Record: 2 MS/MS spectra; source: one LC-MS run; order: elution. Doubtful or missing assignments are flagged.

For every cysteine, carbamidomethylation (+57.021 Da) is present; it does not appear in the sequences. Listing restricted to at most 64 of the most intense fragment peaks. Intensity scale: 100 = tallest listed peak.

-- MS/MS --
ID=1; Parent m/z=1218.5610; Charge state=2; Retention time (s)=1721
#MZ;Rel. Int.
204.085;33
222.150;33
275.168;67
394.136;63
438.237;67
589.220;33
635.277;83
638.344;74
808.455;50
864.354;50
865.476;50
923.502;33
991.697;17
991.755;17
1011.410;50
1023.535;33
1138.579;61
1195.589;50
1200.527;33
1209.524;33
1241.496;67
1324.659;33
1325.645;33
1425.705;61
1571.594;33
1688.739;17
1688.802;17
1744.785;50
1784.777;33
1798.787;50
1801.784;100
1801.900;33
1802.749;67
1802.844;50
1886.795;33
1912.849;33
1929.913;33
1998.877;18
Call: DFMIQGGDFTEGN(+0.98)GTGGISIYGAK
Probability correct: 95%
Close rivals: none found
Measured neutral mass: 2435.107 Da
Peak identities:
  275.17 y3
  394.14 b3
  438.24 y4
  635.28 b5
  638.34 y6
  808.46 y8
  864.35 b8
  865.48 y9
  1011.41 b9
  1023.54 y11
  1138.58 y12
  1195.59 y13
  1241.50 b11
  1324.66 y14
  1425.71 y15
  1744.79 y18
  1784.78 y19-NH3
  1798.79 b18
  1912.85 y20-NH3
  1929.91 y20
  1998.88 b20

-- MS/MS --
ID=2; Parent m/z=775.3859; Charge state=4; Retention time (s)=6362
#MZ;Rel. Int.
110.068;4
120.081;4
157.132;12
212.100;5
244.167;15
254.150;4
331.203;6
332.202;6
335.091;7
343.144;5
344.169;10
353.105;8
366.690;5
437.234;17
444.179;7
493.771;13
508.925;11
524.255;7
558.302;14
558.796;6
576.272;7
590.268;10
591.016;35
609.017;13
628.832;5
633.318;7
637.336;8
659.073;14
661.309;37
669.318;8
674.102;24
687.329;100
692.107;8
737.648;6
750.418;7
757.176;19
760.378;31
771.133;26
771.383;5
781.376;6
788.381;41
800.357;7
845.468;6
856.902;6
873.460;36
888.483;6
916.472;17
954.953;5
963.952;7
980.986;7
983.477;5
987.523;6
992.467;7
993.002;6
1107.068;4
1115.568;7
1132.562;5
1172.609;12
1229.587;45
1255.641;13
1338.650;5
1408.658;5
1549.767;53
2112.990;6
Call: ALSDHHVILEGTLLKPNM(+15.99)VT(+79.97)PGSDSGSKV
Probability correct: 45%
Close rivals: ALSDHHVILEGTLLKPNMVT(+79.97)P(+15.99)GSDSGSKV - 15%; ALSDHHVILEGTLLKPNM(+15.99)VTPGSDSGS(+79.97)KV - 10%; ALSDHHVILEGTLLKPNM(+15.99)VTPGSDS(+79.97)GSKV - 10%
Measured neutral mass: 3097.514 Da
Peak identities for the leading candidate:
  157.13 a2
  244.17 a3
  254.15 b3-H2O
  437.23 b8++
  493.77 b9++
  524.26 b5
  558.30 b10++
  637.34 b12++
  661.31 b6
  687.33 y14-H3PO4++
  750.42 b14++
  760.38 b7
  771.13 p-NH3++++
  771.38 p-NH3++++ iso1
  800.36 y15++
  845.47 a8
  856.90 y16++
  873.46 b8
  954.95 y18-H2O++
  963.95 y18++
  983.48 y19-H2O++
  992.47 y19++
  1115.57 b10
  1172.61 b11
  1255.64 b12-H2O
  1549.77 p++
  2112.99 y20

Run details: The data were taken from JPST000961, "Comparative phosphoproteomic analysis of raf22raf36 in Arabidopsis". Sample organism: Arabidopsis thaliana. Proteins were proteolysed with trypsin. Spectra from TripleTOF 5600.